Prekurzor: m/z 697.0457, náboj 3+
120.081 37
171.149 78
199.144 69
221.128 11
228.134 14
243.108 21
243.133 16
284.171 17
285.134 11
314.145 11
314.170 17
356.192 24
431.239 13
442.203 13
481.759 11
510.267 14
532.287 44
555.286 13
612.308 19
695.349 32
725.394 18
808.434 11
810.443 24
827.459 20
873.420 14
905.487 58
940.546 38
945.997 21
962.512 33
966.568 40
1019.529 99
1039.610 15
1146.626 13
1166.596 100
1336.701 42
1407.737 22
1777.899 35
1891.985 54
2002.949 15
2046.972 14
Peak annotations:
120.081	immonium F
171.149	a2
199.144	b2
228.134	internal-IGG
243.108	internal-GGQ
284.171	y2
285.134	internal-FH
314.145	internal-GQQ
356.192	internal-IGGQ
431.239	y3
481.759	y8++
510.267	y9++
532.287	y4
695.349	y5
808.434	y6
810.443	b9
905.487	y7
945.997	y18++
962.512	y8
1019.529	y9
1166.596	y10
1336.701	y12
1407.737	y13
1777.899	y17
Leading candidate: VVIGGQQAGLFGGPLYTFHK
Conf.: very high, 99%
Error: -0.2 ppm
Intensity explained: 72%
Cleavages seen: 14 of 19
Protein: Putative cysteine ligase BshC (bshC, Q99UT3)
Organism: Staphylococcus aureus

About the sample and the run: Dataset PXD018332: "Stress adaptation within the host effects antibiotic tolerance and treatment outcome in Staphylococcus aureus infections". Sample organism: Staphylococcus aureus. Recorded for this sample: extract: insoluble protein fraction, trypsin digest. Digestion: trypsin. The peptides were measured on Q Exactive.